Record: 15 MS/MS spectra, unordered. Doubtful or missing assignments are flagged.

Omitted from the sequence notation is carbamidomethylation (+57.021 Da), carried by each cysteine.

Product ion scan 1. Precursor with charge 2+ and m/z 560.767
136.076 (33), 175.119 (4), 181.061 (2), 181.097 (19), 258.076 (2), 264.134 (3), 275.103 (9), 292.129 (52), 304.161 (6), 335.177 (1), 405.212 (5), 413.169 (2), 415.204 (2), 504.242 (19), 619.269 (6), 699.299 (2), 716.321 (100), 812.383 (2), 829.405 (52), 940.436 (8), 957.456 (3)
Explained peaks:
- y6, 716.32
- b2, 292.13
- y7, 829.41
- immonium Y, 136.08
- y4, 504.24
- b2-NH3, 275.10
- y8-NH3, 940.44
- y5, 619.27
- y2, 304.16
- b3, 405.21
- y1, 175.12
- a2, 264.13
- y8, 957.46
- y7++, 415.20
- y6-NH3, 699.30
- y7-NH3, 812.38
- int(PDAE), 413.17
Candidates:
1. YQLPDAEER | 99%
Calculated monoisotopic mass: 1119.5197 Da
Matched intensity: 93%
Protein: Aminopeptidase (LOC113497103, A0A7E5VVH8)

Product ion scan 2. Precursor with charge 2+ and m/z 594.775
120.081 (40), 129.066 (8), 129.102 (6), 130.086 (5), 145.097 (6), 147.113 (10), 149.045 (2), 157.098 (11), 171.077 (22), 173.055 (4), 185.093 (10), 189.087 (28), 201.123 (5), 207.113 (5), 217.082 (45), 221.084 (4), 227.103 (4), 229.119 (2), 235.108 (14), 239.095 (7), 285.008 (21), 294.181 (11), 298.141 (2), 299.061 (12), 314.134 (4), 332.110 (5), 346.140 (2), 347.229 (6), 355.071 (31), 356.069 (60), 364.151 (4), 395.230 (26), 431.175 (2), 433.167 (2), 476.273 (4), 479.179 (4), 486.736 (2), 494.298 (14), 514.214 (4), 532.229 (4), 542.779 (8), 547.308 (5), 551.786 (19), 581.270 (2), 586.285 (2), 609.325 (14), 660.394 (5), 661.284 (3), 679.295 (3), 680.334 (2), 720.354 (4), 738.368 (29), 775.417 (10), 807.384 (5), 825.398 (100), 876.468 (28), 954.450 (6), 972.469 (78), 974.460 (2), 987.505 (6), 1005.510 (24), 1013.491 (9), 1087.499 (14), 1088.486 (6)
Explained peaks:
- y7, 825.40
- y8, 972.47
- b2, 217.08
- immonium F, 120.08
- y6, 738.37
- a2, 189.09
- y3, 395.23
- int(FS), 235.11
- y4, 494.30
- y5, 609.33
- y9, 1087.50
- y2, 294.18
- y1, 147.11
- y8-H2O, 954.45
- y1-H2O, 129.10
- int(SED), 332.11
- int(FS-CO), 207.11
- y1-NH3, 130.09
- int(VT), 201.12
- y7-H2O, 807.38
- b3, 364.15
- y6-H2O, 720.35
- int(DFSE), 479.18
- b3-H2O, 346.14
- int(SEDV), 431.18
- y8++, 486.74
Candidates:
1. TDFSEDVTFK | 99%
Calculated monoisotopic mass: 1187.5346 Da
Matched intensity: 57%
Protein: Pseudouridylate synthase 7 homolog (LOC113495350, A0A7E5VNC8)

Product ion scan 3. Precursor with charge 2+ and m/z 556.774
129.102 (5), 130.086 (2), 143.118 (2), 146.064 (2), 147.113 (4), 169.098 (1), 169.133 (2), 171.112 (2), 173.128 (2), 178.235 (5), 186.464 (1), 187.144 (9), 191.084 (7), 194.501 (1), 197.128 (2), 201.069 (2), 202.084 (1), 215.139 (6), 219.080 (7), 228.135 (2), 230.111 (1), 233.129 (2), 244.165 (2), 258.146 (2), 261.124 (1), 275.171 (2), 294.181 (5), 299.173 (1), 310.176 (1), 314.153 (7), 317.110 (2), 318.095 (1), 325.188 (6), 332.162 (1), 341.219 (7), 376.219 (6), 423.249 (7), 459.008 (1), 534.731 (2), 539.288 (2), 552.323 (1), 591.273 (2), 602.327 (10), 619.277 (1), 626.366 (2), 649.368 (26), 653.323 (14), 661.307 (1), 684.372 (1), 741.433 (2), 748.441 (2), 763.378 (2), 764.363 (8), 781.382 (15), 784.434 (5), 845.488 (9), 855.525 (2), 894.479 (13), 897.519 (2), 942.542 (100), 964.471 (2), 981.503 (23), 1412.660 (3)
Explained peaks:
- y8, 981.50
- y6, 781.38
- y5, 653.32
- y7, 894.48
- y6-NH3, 764.36
- b2, 219.08
- a2, 191.08
- b3-H2O, 314.15
- y3, 376.22
- y1-H2O, 129.10
- y1, 147.11
- y8-NH3, 964.47
- b2-H2O, 201.07
- y6-H2O, 763.38
- y2, 275.17
- y2-NH3, 258.15
- y4, 539.29
- y1-NH3, 130.09
- b3, 332.16
Candidates:
1. MSLQNYTQK | 99%
Calculated monoisotopic mass: 1111.5332 Da
Matched intensity: 34%
Protein: DNA repair protein complementing XP-C cells homolog (LOC113508369, A0A7E5X1V4)

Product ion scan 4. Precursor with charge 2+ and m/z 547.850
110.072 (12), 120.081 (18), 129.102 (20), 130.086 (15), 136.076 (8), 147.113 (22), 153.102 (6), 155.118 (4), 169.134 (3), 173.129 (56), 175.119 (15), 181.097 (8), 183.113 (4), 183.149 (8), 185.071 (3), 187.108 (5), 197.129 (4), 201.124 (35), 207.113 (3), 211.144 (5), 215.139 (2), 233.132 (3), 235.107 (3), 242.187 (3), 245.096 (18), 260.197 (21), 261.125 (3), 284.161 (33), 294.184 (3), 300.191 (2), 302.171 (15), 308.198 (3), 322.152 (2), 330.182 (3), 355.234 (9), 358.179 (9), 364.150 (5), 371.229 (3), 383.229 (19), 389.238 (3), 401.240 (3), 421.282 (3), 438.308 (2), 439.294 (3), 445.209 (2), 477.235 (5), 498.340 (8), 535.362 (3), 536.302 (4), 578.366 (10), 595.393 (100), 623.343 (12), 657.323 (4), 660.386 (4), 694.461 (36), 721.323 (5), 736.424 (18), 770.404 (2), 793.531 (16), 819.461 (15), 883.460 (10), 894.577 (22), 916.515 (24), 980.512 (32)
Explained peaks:
- y5, 595.39
- a2, 173.13
- y6, 694.46
- b2, 201.12
- b3-H2O, 284.16
- y8, 894.58
- b4-H2O, 383.23
- y7, 793.53
- y1, 175.12
- b3, 302.17
- y5-NH3, 578.37
- int(PL-CO), 183.15
- y4, 498.34
- int(PL), 211.14
- b2-H2O, 183.11
- int(VP), 197.13
- int(VP-CO), 169.13
- b4, 401.24
- int(PPL), 308.20
- int(VPP), 294.18
- int(PPLL), 421.28
- int(LT), 215.14
- int(TVV), 300.19
Candidates:
1. SLTVVPPLLR | 99%
Calculated monoisotopic mass: 1093.6859 Da
Matched intensity: 53%

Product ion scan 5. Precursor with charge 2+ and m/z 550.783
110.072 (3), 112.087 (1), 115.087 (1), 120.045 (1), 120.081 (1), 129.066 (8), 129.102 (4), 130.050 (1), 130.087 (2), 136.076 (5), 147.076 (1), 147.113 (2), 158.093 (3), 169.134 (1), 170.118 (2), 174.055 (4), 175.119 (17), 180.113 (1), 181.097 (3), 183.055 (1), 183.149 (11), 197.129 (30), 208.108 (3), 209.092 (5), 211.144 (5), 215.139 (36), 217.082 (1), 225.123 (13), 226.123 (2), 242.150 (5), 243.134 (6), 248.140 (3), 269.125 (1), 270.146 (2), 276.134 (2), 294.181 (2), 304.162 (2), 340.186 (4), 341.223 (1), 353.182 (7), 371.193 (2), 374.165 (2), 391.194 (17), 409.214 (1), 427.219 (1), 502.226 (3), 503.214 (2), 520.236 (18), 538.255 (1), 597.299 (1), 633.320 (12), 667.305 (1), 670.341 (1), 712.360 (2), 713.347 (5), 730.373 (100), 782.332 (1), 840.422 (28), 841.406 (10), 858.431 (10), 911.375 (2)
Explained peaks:
- y6, 730.37
- a2, 215.14
- y7-H2O, 840.42
- y4, 520.24
- y1, 175.12
- y3, 391.19
- b2-H2O, 225.12
- y5, 633.32
- int(PI-CO), 183.15
- y7-NH3, 841.41
- y7, 858.43
- b3-H2O, 353.18
- b2, 243.13
- y6-NH3, 713.35
- int(IQ), 242.15
- int(PI), 211.14
- int(PIE), 340.19
- y4-H2O, 502.23
- y1-NH3, 158.09
- y2, 304.16
- y6-H2O, 712.36
- y4-NH3, 503.21
- y3-NH3, 374.17
- b3, 371.19
- int(ES), 217.08
- int(PIES), 427.22
- immonium R-NH3, 112.09
Candidates:
1. EIQPIESER | 99%
Calculated monoisotopic mass: 1099.5510 Da
Matched intensity: 76%

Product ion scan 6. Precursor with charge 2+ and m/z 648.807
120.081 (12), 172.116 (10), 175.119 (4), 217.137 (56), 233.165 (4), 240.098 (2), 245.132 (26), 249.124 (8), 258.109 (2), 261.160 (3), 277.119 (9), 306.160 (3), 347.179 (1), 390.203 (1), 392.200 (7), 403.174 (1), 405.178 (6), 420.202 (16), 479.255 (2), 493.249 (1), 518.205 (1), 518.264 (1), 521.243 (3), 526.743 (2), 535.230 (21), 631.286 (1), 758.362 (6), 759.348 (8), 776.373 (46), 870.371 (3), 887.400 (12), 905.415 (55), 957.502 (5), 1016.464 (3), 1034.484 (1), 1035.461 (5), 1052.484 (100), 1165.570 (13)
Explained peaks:
- y8, 1052.48
- a2, 217.14
- y7, 905.42
- y6, 776.37
- b2, 245.13
- y4, 535.23
- y3, 420.20
- y9, 1165.57
- immonium F, 120.08
- y7-H2O, 887.40
- int(FE), 277.12
- y6-NH3, 759.35
- int(FE-CO), 249.12
- b3, 392.20
- y6-H2O, 758.36
- int(FEQ), 405.18
- y8-NH3, 1035.46
- y1, 175.12
- int(LF-CO), 233.17
- y2, 306.16
- b4, 521.24
- int(LF), 261.16
- int(EQ-H2O), 240.10
- y8++, 526.74
- int(EQ), 258.11
- a4, 493.25
- int(LFE), 390.20
- b5-H2O, 631.29
- y3-NH3, 403.17
- y4-NH3, 518.21
- int(LFEQ), 518.26
Candidates:
1. MLFEQIDNMR | 99%
Calculated monoisotopic mass: 1295.6002 Da
Matched intensity: 95%
Protein: Nucleoprotein TPR (LOC113495827, A0A7E5VQQ7)

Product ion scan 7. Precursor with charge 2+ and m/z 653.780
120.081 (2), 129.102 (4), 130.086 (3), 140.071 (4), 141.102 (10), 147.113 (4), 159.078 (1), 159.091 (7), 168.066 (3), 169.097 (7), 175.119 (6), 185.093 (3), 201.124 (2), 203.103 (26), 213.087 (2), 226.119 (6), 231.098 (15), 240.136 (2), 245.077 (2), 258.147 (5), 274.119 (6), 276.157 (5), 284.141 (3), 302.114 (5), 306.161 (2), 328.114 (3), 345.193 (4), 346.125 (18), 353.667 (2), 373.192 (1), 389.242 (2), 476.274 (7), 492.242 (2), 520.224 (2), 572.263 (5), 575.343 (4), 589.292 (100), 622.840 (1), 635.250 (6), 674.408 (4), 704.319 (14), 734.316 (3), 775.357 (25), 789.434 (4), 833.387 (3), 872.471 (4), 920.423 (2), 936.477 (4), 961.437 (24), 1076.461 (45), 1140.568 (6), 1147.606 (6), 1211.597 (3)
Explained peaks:
- y4, 589.29
- y8, 1076.46
- a2, 203.10
- y6, 775.36
- y7, 961.44
- b3, 346.13
- b2, 231.10
- y5, 704.32
- immonium W, 159.09
- int(DW-CO), 274.12
- y1, 175.12
- int(DW), 302.11
- y4-NH3, 572.26
- int(PW), 284.14
- b3-H2O, 328.11
- y2, 306.16
- int(ED), 245.08
- y3, 492.24
- b2-H2O, 213.09
Candidates:
1. TEDWADPWMR | 99%
Calculated monoisotopic mass: 1305.5448 Da
Matched intensity: 71%
Protein: Zinc finger CCCH domain-containing protein 18 (LOC113501129, A0A7E5WBB9)

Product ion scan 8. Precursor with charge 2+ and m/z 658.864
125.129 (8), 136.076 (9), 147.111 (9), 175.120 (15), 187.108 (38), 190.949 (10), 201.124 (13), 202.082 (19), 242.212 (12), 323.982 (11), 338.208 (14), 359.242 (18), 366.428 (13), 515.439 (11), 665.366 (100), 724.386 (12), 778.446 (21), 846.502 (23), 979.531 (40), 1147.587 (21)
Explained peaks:
- y6, 665.37
- y9, 979.53
- y7, 778.45
- int(SN), 202.08
- b3, 338.21
- int(IS), 201.12
- immonium Y, 136.08
- y1, 147.11
Candidates:
1. [Gln->pyro-Glu]-QLISNIGGQYLK | 90%
Calculated monoisotopic mass: 1315.7136 Da
Matched intensity: 54%

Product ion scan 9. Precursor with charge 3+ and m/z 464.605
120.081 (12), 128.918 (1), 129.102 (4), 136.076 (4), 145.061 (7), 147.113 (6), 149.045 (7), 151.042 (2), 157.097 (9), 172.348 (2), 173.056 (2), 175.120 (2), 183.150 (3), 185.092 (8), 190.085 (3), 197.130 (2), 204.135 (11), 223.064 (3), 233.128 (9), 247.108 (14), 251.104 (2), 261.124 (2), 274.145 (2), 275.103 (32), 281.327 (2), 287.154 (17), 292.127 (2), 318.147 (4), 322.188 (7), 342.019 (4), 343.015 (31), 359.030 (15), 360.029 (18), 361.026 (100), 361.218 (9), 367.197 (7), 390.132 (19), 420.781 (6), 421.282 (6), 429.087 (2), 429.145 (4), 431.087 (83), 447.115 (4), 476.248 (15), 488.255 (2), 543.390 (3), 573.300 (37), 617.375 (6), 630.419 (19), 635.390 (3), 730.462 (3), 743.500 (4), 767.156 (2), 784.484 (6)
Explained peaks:
- y5, 573.30
- y5++, 287.15
- y4, 476.25
- y3, 361.22
- b3, 322.19
- b6-H2O, 617.38
- b6, 635.39
- b7-H2O, 730.46
- y1, 175.12
Candidates:
1. LAHLLSLAPDVSR | 99%
Calculated monoisotopic mass: 1390.7932 Da
Matched intensity: 17%
Protein: Pyruvate dehydrogenase [acetyl-transferring]-phosphatase 1, mitochondrial (LOC113494035, A0A7E5VI10)

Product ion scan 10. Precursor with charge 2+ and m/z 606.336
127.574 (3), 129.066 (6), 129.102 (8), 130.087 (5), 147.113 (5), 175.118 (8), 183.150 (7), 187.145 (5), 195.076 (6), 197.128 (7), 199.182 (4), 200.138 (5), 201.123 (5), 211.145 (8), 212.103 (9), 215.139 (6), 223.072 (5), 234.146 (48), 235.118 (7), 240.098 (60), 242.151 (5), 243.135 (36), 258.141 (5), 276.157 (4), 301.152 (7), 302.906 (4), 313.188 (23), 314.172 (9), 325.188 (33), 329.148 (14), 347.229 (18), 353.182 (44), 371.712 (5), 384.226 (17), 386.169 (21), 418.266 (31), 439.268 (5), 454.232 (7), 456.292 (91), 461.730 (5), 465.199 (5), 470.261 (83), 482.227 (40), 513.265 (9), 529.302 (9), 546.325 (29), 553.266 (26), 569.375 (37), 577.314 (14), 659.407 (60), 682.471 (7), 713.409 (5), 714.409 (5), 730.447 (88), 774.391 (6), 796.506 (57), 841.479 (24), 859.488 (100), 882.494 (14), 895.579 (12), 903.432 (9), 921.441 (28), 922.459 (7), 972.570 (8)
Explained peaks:
- y8, 859.49
- y7, 730.45
- b2, 240.10
- y6, 659.41
- y2, 234.15
- b3, 353.18
- b4, 482.23
- int(IE), 243.14
- a3, 325.19
- y4, 418.27
- y5, 546.33
- b5, 553.27
- y8-H2O, 841.48
- int(ALQ), 313.19
- y3, 347.23
- int(ALQA), 384.23
- int(IEA), 314.17
- a2, 212.10
- y5-NH3, 529.30
- y9, 972.57
- y1-H2O, 129.10
- a4, 454.23
- int(IE-CO), 215.14
- b4-NH3, 465.20
- b2-NH3, 223.07
- y1, 147.11
- int(QI), 242.15
- int(IS), 201.12
- y1-NH3, 130.09
Candidates:
1. [Gln->pyro-Glu]-QQIEALQAISK | 99%
Calculated monoisotopic mass: 1210.6558 Da
Matched intensity: 59%

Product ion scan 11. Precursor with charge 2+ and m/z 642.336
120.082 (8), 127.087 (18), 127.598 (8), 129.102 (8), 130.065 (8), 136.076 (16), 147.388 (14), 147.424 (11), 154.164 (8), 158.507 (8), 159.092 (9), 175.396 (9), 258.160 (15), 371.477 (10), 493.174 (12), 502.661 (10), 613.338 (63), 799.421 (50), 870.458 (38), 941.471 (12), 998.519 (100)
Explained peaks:
- y11, 998.52
- y7, 613.34
- y8, 799.42
- y9, 870.46
- a2, 258.16
- b10, 941.47
- immonium W, 159.09
Candidates:
1. VWGAAWGAAAPAR | 90%
Calculated monoisotopic mass: 1282.6571 Da
Matched intensity: 66%
Protein: WD repeat and FYVE domain-containing protein 3 isoform X1 (LOC113497332, A0A7E5VWC8)

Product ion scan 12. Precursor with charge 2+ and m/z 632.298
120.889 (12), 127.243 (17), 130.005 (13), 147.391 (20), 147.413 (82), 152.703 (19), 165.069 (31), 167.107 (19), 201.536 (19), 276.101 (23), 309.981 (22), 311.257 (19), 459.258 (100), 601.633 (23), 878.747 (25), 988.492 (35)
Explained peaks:
- y4, 459.26
- y9, 988.49
- b2, 276.10
Candidates:
1. M[Oxidation]QEADITPSQK | 60%
2. something unlisted | 40%

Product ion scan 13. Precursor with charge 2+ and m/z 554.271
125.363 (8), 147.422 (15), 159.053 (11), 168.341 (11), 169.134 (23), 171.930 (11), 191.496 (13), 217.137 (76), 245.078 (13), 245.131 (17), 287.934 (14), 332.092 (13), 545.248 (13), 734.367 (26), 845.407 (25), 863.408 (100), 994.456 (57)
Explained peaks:
- y8, 863.41
- a2, 217.14
- y9, 994.46
- y7, 734.37
- y8-H2O, 845.41
- b2, 245.13
Candidates:
1. IMENGSELSK | 90%
Calculated monoisotopic mass: 1106.5278 Da
Matched intensity: 68%

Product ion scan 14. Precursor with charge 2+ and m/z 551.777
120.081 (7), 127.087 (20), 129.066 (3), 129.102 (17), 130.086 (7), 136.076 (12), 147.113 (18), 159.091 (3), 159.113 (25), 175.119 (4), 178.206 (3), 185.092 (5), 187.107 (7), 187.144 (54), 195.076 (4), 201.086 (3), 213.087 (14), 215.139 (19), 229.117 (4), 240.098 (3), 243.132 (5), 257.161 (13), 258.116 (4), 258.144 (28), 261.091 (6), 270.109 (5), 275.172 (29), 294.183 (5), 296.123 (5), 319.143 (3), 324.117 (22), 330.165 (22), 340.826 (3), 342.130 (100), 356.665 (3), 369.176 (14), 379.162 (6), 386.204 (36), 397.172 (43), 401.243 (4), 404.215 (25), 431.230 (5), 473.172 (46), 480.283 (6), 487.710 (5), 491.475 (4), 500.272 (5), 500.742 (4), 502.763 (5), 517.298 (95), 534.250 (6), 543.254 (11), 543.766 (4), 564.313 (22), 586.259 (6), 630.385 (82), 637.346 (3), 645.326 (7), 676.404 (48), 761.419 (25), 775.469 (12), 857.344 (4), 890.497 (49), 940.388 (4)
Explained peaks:
- b3, 342.13
- y4, 517.30
- y5, 630.39
- b4, 473.17
- y3-H2O, 386.20
- y2, 275.17
- y2-NH3, 258.14
- y3, 404.22
- y6, 761.42
- b3-H2O, 324.12
- int(LE-CO), 215.14
- y1, 147.11
- y1-H2O, 129.10
- b2, 213.09
- y2-H2O, 257.16
- y1-NH3, 130.09
- int(EM), 261.09
- b5, 586.26
- y4-NH3, 500.27
- a2, 185.09
- int(LE), 243.13
- b2-H2O, 195.08
Candidates:
1. [Gln->pyro-Glu]-QTEMLLEQK | 75%
2. [Gln->pyro-Glu]-QTEMIIEQK | 25%

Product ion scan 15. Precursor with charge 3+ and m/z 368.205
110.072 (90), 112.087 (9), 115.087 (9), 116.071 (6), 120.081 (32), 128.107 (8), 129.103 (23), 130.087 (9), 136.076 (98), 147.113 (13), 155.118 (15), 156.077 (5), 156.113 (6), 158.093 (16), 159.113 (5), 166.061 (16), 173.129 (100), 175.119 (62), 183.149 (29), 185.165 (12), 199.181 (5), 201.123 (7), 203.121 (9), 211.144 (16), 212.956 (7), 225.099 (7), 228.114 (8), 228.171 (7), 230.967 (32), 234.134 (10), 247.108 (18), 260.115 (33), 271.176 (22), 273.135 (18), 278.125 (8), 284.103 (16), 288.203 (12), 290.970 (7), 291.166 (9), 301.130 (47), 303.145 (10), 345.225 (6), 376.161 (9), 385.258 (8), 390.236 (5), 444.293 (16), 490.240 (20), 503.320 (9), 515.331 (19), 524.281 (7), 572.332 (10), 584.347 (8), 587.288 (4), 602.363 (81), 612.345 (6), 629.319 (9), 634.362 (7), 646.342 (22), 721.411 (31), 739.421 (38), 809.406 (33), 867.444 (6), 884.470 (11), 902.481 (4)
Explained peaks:
- a2, 173.13
- immonium Y, 136.08
- immonium H, 110.07
- y6, 602.36
- y1, 175.12
- int(YH), 301.13
- y7, 739.42
- y7-H2O, 721.41
- y2-NH3, 271.18
- y5, 515.33
- int(YH-CO), 273.14
- y4, 444.29
- y1-NH3, 158.09
- y2, 288.20
- y8-H2O, 884.47
- immonium R-NH3, 112.09
- y6-H2O, 584.35
- int(HS), 225.10
- b2, 201.12
- y8, 902.48
Candidates:
1. SLYHSAGVLR | 99%
Calculated monoisotopic mass: 1101.5931 Da
Matched intensity: 56%

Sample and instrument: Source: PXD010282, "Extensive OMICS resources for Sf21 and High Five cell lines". The study covers Spodoptera frugiperda and Trichoplusia ni. The peptides result from digestion with trypsin. These are deconvoluted peaks, so an ion of higher charge, the precursor included, can appear at its 1+ m/z.